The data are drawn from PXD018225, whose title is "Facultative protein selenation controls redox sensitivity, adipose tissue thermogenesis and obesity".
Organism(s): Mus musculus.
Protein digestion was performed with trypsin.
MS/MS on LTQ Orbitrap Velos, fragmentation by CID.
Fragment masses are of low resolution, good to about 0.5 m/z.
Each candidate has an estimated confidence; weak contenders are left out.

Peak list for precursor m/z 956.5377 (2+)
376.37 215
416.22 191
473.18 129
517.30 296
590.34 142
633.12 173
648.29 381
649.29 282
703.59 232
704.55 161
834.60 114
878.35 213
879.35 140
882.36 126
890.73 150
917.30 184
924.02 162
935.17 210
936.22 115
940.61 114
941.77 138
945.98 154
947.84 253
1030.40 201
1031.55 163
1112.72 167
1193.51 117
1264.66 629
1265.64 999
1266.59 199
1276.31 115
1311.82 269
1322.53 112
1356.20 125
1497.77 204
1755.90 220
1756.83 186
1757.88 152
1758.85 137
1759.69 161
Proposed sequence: [TMT6plex]-WTMPHC[Nethylmaleimide]VLTLK[TMT6plex] - 0.99
Mods: a TMT 6/10/11-plex tag on the N-terminus, N-ethylmaleimide on C6 and a TMT 6/10/11-plex tag on K11
Molecular formula: C83[13C]8H144N18[15N]2O20S2
Mass error: +4.8 ppm
Bond coverage: 7 of 10
Source protein: Lysophospholipid acyltransferase 5 (Lpcat3, Q91V01)
Protein's organism: Mus musculus
Neutral mass: 1911.061 Da
Residues the ladder does not order: P4-H5, C6-V7, T9-L10
Fragment annotation: {"376.37": "y1", "590.34": "y3", "703.59": "y4", "1264.66": "y8", "633.12": "y8^2+", "416.22": "b1", "517.30": "b2", "648.29": "b3", "882.36": "b5", "1322.53": "b8", "947.84": "prec-18^2+"}